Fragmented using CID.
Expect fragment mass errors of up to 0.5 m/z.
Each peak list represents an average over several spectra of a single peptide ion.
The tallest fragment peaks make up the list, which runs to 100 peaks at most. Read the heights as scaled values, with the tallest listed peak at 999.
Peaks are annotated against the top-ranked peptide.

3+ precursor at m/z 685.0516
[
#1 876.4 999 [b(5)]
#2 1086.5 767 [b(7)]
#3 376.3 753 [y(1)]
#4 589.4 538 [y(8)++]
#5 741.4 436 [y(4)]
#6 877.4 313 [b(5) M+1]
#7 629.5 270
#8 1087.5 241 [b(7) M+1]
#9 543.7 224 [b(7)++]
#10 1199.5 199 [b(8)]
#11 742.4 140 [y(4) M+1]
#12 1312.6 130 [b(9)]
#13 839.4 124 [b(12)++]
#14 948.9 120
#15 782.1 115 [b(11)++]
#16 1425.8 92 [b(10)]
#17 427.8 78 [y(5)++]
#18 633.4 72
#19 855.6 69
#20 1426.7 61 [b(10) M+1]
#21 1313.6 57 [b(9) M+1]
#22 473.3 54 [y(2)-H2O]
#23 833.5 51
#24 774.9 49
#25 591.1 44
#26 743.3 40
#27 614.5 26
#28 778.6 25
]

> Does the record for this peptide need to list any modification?
The answer is yes: a TMT 6/10/11-plex tag on the N-terminus, carbamidomethylation on C1 and a TMT 6/10/11-plex tag on K13.

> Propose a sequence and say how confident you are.
  [+229.1629]-C[+57.0215]ELEDPLILIHDK[+229.1629] (0.99)

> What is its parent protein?
Chaperonin CPN60-1, mitochondrial (CPN60I, P29185), residues 246 to 258; number of other genes with the same peptide: 1.

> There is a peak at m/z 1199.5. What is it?
m/z 1199.5 is due to b(8), that is, the first 8 residues (CELEDPLI), charge 1+.